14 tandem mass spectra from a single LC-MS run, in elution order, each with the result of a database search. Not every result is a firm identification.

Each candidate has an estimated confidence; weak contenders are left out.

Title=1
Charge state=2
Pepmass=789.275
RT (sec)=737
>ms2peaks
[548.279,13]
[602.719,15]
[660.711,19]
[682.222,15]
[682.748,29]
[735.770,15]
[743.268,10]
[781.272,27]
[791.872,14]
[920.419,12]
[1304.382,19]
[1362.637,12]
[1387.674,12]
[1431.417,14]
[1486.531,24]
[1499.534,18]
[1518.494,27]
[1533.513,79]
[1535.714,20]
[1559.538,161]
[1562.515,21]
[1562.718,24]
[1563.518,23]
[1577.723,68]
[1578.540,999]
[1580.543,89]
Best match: VDC[Carbamidomethyl]TEEQDLC[Carbamidomethyl]QK with an iron(III) ion in place of three protons (+52.911 Da) (unlocalised), tentative
What each peak is:
682.222  y10++
1431.417  b11+
548.279  y4+
920.419  y7+

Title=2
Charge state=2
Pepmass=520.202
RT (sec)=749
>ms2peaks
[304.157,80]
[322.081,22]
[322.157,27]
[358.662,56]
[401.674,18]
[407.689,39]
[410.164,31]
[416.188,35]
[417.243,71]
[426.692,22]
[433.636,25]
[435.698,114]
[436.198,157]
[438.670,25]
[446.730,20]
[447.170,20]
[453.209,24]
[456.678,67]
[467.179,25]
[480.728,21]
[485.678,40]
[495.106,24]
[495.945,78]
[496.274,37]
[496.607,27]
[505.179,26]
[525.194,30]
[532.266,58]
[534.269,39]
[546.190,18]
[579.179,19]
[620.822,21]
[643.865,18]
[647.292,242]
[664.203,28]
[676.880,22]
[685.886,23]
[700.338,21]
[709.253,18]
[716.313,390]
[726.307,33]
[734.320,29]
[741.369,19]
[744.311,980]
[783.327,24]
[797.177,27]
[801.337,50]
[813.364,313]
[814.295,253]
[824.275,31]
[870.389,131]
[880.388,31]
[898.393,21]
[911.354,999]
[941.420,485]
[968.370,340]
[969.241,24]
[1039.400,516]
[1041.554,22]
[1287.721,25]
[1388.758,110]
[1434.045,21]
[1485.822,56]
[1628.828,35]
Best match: AGPS[Phospho]DDIER, confident
Intensity explained: 55% | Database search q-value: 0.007
What each peak is:
911.354  y7+
1039.400  p+
716.313  y6-H3PO4+
968.370  y8+
813.364  y7-H3PO4+
814.295  y6+
647.292  y5+
870.389  y8-H3PO4+
435.698  y8-H3PO4++
304.157  y2+
417.243  y3+
532.266  y4+
358.662  y6-H3PO4++
410.164  b5-H3PO4+
525.194  b6-H3PO4+
495.106  int(PS[Phospho]DD)
447.170  y7-H2O++

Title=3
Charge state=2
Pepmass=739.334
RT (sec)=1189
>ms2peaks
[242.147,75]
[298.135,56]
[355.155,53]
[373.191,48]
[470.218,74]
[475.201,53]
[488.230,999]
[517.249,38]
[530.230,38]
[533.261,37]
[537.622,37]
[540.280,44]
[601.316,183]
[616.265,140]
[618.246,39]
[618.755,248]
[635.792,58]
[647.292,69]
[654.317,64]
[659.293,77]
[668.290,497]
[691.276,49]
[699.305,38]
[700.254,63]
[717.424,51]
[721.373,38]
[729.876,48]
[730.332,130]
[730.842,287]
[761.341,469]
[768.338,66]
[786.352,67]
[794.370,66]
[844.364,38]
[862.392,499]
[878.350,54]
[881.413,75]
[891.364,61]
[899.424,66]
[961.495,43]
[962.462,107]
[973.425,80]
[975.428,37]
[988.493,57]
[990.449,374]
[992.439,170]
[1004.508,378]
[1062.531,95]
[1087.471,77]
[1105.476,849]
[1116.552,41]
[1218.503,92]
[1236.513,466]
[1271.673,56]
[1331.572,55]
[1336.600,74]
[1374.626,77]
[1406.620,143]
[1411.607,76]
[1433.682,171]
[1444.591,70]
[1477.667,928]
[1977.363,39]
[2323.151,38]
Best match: AAVMN[Deamidated]QTC[Carbamidomethyl]LPDEK, confident
Intensity explained: 58% | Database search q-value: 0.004
What each peak is:
488.230  y4+
1105.476  y9+
862.392  y7+
668.290  y11++
761.341  y6+
1236.513  y10+
990.449  b9+
618.755  y10++
601.316  y5+
1406.620  y12+
616.265  b6+
730.332  p-H2O++
1218.503  y10-H2O+
973.425  b9-NH3+
1087.471  b10+
659.293  y11-H2O++
242.147  b3+
470.218  y4-H2O+
1331.572  b12+
373.191  b4+
844.364  y7-H2O+
699.305  b7-H2O+

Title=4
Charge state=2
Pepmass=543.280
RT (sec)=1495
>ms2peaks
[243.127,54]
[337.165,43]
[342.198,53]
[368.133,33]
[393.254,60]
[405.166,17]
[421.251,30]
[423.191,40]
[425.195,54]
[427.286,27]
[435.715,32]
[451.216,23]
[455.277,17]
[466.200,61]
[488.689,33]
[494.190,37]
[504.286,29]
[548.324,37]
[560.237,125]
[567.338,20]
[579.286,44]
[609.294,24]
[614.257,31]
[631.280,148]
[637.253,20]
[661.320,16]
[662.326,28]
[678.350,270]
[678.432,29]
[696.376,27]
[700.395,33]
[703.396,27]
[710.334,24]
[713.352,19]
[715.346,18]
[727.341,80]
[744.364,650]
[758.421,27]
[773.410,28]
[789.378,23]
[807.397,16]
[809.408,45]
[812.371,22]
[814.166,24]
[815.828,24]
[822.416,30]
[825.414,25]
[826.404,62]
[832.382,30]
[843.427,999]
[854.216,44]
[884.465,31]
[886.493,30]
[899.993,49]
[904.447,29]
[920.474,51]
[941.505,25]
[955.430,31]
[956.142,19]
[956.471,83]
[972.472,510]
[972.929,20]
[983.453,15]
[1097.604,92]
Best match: IEVIAHQEF, confident
Intensity explained: 65% | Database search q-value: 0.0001
What each peak is:
843.427  y7+
744.364  y6+
972.472  y8+
631.280  y5+
560.237  y4+
727.341  y6-NH3+
826.404  y7-NH3+
466.200  int(AHQE)
243.127  b2+
342.198  b3+
920.474  b8+
423.191  y3+
614.257  y5-NH3+
955.430  y8-NH3+
421.251  int(VIAH)
773.410  b7-H2O+
427.286  a4+
825.414  y7-H2O+
405.166  y3-H2O+
455.277  b4+

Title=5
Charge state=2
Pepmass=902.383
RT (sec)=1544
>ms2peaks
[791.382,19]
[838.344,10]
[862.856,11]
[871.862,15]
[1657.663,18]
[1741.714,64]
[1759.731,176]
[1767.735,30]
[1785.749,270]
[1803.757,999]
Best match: none found

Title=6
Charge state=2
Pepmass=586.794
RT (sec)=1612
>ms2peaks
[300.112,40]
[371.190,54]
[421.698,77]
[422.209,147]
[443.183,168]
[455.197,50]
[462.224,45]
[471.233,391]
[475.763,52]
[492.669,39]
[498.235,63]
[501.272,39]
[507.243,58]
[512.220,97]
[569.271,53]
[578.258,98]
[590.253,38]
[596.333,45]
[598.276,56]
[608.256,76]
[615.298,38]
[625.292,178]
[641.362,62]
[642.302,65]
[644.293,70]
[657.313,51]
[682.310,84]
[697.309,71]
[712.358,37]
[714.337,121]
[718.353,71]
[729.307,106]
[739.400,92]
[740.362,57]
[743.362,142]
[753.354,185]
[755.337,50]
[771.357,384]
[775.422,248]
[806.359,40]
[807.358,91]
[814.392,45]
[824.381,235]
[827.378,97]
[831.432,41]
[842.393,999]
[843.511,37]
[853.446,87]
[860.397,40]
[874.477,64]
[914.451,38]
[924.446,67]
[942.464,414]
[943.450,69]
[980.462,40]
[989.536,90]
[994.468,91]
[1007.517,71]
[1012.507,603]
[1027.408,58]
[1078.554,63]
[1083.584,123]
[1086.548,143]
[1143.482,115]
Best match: NQEASIAGAVAAA, leaning
What each peak is:
842.393  b9+
1012.507  b11+
771.357  b8+
824.381  b9-H2O+
753.354  b8-H2O+
625.292  b6-H2O+
443.183  b4+
743.362  a8+
714.337  b7+
697.309  b7-NH3+

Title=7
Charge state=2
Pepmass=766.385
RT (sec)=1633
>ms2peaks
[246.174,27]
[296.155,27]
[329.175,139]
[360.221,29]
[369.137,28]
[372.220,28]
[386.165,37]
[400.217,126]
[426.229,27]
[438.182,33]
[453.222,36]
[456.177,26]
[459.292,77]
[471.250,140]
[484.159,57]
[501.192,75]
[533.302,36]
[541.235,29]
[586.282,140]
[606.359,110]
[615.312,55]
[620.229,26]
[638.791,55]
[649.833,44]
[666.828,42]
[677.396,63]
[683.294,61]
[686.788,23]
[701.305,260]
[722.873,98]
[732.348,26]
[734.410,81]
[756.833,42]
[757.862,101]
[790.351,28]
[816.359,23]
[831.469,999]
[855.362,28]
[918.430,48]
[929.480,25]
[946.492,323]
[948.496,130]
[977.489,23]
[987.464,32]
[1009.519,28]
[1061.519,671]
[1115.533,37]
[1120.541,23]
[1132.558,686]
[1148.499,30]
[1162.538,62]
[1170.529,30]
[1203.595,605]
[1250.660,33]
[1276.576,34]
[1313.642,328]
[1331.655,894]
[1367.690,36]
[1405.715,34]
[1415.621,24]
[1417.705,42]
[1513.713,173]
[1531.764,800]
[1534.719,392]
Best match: SLQAADDPGAFNVVK, confident
Intensity explained: 74% | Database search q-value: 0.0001
What each peak is:
831.469  y8+
1331.655  y13+
1531.764  p+
1132.558  y11+
1061.519  y10+
1203.595  y12+
1313.642  y13-H2O+
946.492  y9+
701.305  b7+
471.250  b5+
586.282  b6+
400.217  b4+
606.359  y5+
722.873  y14++
734.410  y7+
459.292  y4+
677.396  y6+
683.294  b7-H2O+
386.165  int(QAAD)
1115.533  y11-NH3+
372.220  a4+

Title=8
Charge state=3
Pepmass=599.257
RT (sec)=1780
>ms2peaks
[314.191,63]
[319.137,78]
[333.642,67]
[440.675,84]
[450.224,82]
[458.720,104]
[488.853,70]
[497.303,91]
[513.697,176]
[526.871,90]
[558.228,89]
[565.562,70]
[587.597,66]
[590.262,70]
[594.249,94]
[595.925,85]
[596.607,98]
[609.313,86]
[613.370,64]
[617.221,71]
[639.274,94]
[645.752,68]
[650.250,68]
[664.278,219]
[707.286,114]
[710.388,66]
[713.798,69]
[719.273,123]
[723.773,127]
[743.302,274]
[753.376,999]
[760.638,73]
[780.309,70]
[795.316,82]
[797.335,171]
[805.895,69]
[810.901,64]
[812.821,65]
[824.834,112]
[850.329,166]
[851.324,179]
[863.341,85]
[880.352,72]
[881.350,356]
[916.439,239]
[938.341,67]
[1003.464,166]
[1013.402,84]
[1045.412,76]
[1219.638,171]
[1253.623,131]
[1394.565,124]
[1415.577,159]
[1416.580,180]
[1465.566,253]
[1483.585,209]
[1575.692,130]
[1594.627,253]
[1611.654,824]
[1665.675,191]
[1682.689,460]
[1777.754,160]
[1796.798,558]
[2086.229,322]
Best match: LAQAINESYGSLDSFK plus an iron(III) ion in place of three protons (+52.911 Da), site not determined, fairly confident
What each peak is:
753.376  y7+
1611.654  y14+
1682.689  y15+
1465.566  y13-H2O+
1594.627  y14-NH3+
916.439  y8+
1483.585  y13+
1665.675  y15-NH3+
1416.580  b13+ 13C
797.335  y14-H2O++
1003.464  y9+
1415.577  b13+
1394.565  y12-H2O+
458.720  y8++
497.303  b5+
609.313  y5+
880.352  b8+
650.250  y11++

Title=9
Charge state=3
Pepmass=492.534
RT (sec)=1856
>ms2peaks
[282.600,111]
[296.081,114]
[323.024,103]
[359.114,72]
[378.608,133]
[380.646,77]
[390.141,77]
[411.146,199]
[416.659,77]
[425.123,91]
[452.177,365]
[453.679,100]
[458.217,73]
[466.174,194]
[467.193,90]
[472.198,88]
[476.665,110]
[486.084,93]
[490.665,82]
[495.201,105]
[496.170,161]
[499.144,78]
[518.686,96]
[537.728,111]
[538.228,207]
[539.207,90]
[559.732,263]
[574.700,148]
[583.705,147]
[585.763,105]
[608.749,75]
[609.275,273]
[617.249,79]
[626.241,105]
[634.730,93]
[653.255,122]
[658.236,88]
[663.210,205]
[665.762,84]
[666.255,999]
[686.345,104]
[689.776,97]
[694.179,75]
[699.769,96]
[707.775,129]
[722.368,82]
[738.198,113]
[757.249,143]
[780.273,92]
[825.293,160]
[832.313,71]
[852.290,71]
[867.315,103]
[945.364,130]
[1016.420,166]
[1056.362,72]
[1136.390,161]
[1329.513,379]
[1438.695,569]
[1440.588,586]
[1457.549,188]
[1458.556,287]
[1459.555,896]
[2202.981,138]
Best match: no reliable match

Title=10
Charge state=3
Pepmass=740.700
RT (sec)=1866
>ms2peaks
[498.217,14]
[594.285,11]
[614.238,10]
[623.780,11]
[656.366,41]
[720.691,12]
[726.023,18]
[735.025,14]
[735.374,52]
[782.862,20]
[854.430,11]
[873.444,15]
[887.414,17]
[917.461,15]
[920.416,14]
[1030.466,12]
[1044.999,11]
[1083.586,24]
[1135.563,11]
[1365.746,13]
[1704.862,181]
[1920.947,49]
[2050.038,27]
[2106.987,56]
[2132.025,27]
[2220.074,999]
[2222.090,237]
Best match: LGESEPIGAHVDPFDPTSPVR, fairly confident
Intensity explained: 74% | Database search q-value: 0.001
What each peak is:
2220.074  p+
1704.862  y16+
2106.987  y20+
1920.947  y18+
656.366  y6+
782.862  b15++
917.461  y17++
735.025  p-NH3+++
498.217  b5-H2O+
854.430  b9+
594.285  b12-H2O++
1044.999  y20-H2O++

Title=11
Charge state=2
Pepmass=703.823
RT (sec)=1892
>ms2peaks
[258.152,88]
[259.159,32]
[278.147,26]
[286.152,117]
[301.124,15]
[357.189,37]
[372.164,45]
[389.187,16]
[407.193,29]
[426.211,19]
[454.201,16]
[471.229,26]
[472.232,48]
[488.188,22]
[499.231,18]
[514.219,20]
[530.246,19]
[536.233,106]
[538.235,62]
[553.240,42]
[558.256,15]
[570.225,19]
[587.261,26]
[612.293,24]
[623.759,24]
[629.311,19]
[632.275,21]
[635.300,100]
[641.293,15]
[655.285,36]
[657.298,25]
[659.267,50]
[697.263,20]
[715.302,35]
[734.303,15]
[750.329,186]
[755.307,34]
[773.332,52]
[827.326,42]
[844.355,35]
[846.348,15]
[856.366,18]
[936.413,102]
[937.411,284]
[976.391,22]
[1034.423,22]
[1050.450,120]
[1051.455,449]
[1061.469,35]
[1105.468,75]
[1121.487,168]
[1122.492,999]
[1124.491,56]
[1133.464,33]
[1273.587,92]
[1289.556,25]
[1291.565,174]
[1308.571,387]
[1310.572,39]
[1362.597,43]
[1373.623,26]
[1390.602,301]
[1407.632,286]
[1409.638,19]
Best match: VWANWDVEEMK, confident
Intensity explained: 21% | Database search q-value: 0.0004
What each peak is:
750.329  y6+
1121.487  y9+
1050.450  y8+
286.152  b2+
536.233  y4+
936.413  y7+
635.300  y5+
372.164  int(WAN)
357.189  b3+
755.307  b6-NH3+
407.193  y3+
278.147  y2+
471.229  b4+
1289.556  y10-H2O+
454.201  b4-NH3+
389.187  y3-H2O+

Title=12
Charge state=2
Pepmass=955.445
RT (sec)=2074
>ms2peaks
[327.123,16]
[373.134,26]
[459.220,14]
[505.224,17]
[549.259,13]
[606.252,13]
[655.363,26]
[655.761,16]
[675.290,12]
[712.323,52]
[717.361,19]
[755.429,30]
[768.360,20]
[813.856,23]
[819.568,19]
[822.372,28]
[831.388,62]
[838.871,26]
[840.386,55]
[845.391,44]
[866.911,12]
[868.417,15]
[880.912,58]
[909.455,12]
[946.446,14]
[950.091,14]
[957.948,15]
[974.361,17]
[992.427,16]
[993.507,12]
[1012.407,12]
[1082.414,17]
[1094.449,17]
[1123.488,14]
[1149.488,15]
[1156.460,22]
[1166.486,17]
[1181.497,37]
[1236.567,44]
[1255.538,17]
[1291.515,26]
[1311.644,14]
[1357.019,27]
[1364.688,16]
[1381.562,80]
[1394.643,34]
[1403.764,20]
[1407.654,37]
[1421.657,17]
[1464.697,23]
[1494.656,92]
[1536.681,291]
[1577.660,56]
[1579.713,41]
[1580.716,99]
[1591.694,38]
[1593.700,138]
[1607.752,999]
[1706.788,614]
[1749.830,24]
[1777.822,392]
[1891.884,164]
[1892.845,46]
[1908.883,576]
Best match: LLEGLEVHDDDWNAVAN, tentative
What each peak is:
1607.752  b14+
1706.788  b15+
1777.822  b16+
1536.681  b13+
880.912  b16-NH3++
845.391  b15-NH3++
1236.567  b11+
655.363  b6+
1749.830  a16+
1156.460  y10+
1255.538  y11+
946.446  p-H2O++

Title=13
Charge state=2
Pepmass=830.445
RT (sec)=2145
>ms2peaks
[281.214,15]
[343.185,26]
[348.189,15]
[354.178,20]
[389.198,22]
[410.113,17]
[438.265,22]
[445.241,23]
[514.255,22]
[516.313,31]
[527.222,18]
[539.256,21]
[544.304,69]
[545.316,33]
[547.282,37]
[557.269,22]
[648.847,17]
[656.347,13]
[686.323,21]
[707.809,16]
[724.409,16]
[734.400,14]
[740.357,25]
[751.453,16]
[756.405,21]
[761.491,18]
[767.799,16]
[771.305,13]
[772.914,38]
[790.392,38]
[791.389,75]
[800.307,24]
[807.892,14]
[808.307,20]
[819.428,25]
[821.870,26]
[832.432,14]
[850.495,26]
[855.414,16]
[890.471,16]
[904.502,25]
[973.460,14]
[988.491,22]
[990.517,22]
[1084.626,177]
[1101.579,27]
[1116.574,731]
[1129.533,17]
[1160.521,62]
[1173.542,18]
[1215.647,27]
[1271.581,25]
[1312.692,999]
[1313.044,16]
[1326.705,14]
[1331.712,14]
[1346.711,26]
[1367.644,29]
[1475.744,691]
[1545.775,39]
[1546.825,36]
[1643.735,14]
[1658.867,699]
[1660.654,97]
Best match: LAYPVPEAEELLTSK, leaning
What each peak is:
1312.692  y12+
1116.574  y10+
1475.744  y13+
544.304  b5+
1546.825  y14+
516.313  a5+
1215.647  y11+
819.428  y7+
445.241  b4+
890.471  y8+
348.189  b3+

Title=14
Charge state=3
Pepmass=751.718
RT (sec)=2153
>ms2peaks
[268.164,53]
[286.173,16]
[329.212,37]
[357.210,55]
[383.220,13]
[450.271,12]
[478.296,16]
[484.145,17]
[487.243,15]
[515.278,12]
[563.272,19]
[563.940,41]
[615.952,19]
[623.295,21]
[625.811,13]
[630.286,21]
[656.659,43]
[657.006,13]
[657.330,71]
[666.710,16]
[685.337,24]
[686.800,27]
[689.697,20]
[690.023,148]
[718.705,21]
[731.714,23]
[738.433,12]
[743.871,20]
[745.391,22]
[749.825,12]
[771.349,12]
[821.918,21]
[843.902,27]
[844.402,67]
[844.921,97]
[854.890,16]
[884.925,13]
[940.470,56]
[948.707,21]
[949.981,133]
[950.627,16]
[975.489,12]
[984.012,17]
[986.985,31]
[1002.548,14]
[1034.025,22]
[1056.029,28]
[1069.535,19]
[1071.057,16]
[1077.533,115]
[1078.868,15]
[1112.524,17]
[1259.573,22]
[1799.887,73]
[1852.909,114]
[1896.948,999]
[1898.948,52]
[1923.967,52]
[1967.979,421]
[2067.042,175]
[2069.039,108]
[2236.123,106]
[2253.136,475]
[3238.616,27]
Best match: unassigned

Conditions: The sample was sourced from Periconia digitata. Conditions of this sample: strain: Y3 (CNCM I-4278); material: mycelium. Proteolytic enzyme: trypsin. Note that the instrument was timsTOF Pro.